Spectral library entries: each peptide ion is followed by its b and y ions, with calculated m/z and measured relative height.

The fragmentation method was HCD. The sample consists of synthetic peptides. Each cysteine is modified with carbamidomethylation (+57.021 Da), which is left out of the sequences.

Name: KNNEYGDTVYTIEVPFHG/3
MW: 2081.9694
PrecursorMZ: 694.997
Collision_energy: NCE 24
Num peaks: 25
213.098 18 y2
229.113 7 y4 2+
399.711 14 y7 2+
450.235 9 y8 2+
457.219 99 y4
461.699 21 b8 2+
511.233 9 b9 2+
531.766 25 y9 2+
556.288 56 y5
592.765 12 b10 2+
643.288 28 b11 2+
649.294 6 b5
685.330 100 y6
689.338 85 y12 2+
699.830 7 b12 2+
764.352 9 b13 2+
798.414 47 y7
821.342 11 b7
899.462 47 y8
922.390 26 b8
1004.476 6 b17 2+
1021.458 56 b9
1062.526 25 y9
1184.522 15 b10
1285.570 9 b11

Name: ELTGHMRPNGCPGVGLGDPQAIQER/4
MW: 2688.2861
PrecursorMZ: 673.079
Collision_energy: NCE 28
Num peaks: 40
175.119 4 y1
243.134 1 b2
273.156 1 y4 2+
304.162 4 y2
372.704 1 y6 2+
421.230 100 y7 2+
432.220 14 y3
461.732 1 b8 2+
469.880 2 b13 3+
478.743 5 y8 2+
502.903 1 b14 3+
507.254 1 y9 2+
521.910 4 b15 3+
538.262 2 b5
545.304 19 y4
563.796 1 y10 2+
592.307 1 y11 2+
616.341 35 y5
616.954 1 b18 3+
627.279 10 b11 2+
649.305 2 b19 3+
674.338 2 y19 3+
704.316 27 b13 2+
715.670 3 b21 3+
744.400 13 y6
753.365 1 b22 3+
753.851 27 b14 2+
782.361 56 b15 2+
825.404 6 b7
838.903 9 b16 2+
841.453 36 y7
867.414 8 b17 2+
924.928 53 b18 2+
956.480 4 y8
973.454 1 b19 2+
1013.501 9 y9
1037.483 2 b20 2+
1073.002 1 b21 2+
1183.607 1 y11
1253.551 4 b11

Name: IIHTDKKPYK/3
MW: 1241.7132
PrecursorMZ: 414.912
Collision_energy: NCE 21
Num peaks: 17
147.113 3 y1
227.175 11 b2
268.166 3 y4 2+
310.176 2 y2
332.213 58 y5 2+
354.706 1 b6 2+
364.234 5 b3
407.229 13 y3
418.753 6 b7 2+
440.250 6 y7 2+
467.279 15 b8 2+
508.780 100 y8 2+
535.324 4 y4
548.811 4 b9 2+
565.322 34 y9 2+
580.309 29 b5
879.493 2 y7

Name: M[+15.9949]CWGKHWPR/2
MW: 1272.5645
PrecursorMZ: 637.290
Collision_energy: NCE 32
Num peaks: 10
175.119 53 y1
272.172 80 y2
308.073 42 b2
458.251 62 y3
483.756 36 y7 2+
494.153 19 b3
563.772 46 y8 2+
595.310 86 y4
780.426 100 y6
966.506 64 y7

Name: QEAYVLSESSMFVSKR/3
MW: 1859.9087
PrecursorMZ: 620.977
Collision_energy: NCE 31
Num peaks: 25
175.119 15 y1
258.108 15 b2
303.214 5 y2
318.695 6 y5 2+
329.146 9 b3
384.215 6 y6 2+
390.246 22 y3
427.731 11 y7 2+
471.247 21 y8 2+
489.314 27 y4
492.209 2 b4
535.769 11 y9 2+
579.285 63 y10 2+
591.277 7 b5
635.827 100 y11 2+
685.361 53 y12 2+
766.893 19 y13 2+
767.423 38 y6
802.411 24 y14 2+
854.455 33 y7
866.932 6 y15 2+
941.487 42 y8
1070.530 17 y9
1157.562 33 y10
1270.646 11 y11

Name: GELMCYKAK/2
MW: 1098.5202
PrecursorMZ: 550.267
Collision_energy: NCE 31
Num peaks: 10
147.113 54 y1
187.071 50 b2
218.150 14 y2
300.155 51 b3
400.693 11 y6 2+
457.235 52 y7 2+
669.339 87 y5
800.379 100 y6
913.463 40 y7
953.422 9 b8

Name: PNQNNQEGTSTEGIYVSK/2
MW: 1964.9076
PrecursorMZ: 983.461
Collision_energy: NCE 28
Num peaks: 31
147.113 10 y1
212.103 20 b2
234.145 66 y2
333.213 40 y3
340.162 33 b3
454.204 21 b4
496.277 100 y4
568.247 23 b5
609.361 7 y5
666.382 41 y6
696.306 22 b6
795.425 16 y7
825.349 26 b7
877.913 20 y16 2+
882.370 5 b8
896.472 18 y8
934.935 11 y17 2+
1070.450 4 b10
1084.552 14 y10
1141.573 64 y11
1171.497 3 b11
1270.616 39 y12
1300.540 10 b12
1357.562 10 b13
1398.675 14 y13
1470.646 16 b14
1512.718 15 y14
1626.761 10 y15
1633.709 4 b15
1732.777 5 b16
1754.819 2 y16

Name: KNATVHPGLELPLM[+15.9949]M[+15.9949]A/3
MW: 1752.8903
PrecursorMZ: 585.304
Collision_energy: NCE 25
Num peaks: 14
237.090 69 y2
326.182 2 b6 2+
384.126 29 y3
459.761 3 b9 2+
497.210 2 y4
524.283 14 b10 2+
580.825 72 b11 2+
594.263 22 y5
629.351 16 b12 2+
651.357 16 b6
685.893 91 b13 2+
707.347 2 y6
759.411 100 b14 2+
1160.642 5 b11

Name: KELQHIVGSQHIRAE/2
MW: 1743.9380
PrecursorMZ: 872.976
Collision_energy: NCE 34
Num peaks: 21
148.060 3 y1
258.145 8 b2
371.229 10 b3
375.199 17 y3
488.283 9 y4
499.287 8 b4
623.836 15 y11 2+
625.342 16 y5
636.346 29 b5
744.408 8 y13 2+
749.430 23 b6
753.400 6 y6
763.931 6 b13 2+
808.929 8 y14 2+
840.432 16 y7
848.499 10 b7
897.454 73 y8
996.522 100 y9
1109.606 53 y10
1246.665 40 y11
1374.724 6 y12

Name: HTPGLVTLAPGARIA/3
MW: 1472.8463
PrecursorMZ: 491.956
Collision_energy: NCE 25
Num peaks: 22
203.139 4 y2
239.114 2 b2
253.640 1 b5 2+
292.679 47 y6 2+
303.174 2 b6 2+
328.198 6 y7 2+
353.698 18 b7 2+
359.240 1 y3
410.240 7 b8 2+
430.277 1 y4
445.758 4 b9 2+
487.299 7 y5
494.285 1 b10 2+
506.272 6 b5
584.352 100 y6
605.341 8 b6
655.389 14 y7
706.388 17 b7
768.473 3 y8
819.472 6 b8
869.520 2 y9
890.509 6 b9

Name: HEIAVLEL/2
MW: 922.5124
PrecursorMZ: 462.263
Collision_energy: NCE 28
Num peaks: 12
132.102 46 y1
261.145 7 y2
267.109 16 b2
275.653 1 b5 2+
332.195 2 b6 2+
374.229 3 y3
380.193 12 b3
396.716 1 b7 2+
451.230 28 b4
550.298 100 b5
663.382 59 b6
792.425 32 b7

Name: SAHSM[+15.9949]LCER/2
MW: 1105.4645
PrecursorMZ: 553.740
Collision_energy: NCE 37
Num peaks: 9
159.076 19 b2
175.119 100 y1
296.135 79 b3
383.167 26 b4
464.192 21 y3
474.705 83 y7 2+
577.276 54 y4
724.312 27 y5
811.344 83 y6

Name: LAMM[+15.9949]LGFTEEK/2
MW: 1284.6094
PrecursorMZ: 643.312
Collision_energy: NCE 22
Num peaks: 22
147.113 5 y1
185.128 19 b2
276.155 7 y2
316.169 7 b3
405.198 4 y3
463.204 16 b4
485.731 4 y8 2+
506.246 9 y4
551.251 100 y9 2+
576.288 14 b5
586.770 17 y10 2+
633.310 4 b6
653.314 8 y5
710.336 44 y6
780.378 4 b7
823.420 31 y7
881.426 2 b8
970.455 26 y8
1010.469 3 b9
1101.495 28 y9
1139.511 4 b10
1172.533 10 y10

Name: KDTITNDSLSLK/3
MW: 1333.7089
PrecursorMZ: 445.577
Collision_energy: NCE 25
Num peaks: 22
147.113 29 y1
230.660 6 y4 2+
244.129 48 b2
260.197 15 y2
274.176 4 y5 2+
280.158 12 b5 2+
345.177 31 b3
347.229 89 y3
388.711 7 y7 2+
394.693 12 b7 2+
438.209 2 b8 2+
439.235 15 y8 2+
458.261 100 b4
460.313 77 y4
547.345 83 y5
559.309 28 b5
662.372 99 y6
673.352 16 b6
776.415 68 y7
788.378 22 b7
875.411 8 b8
877.463 9 y8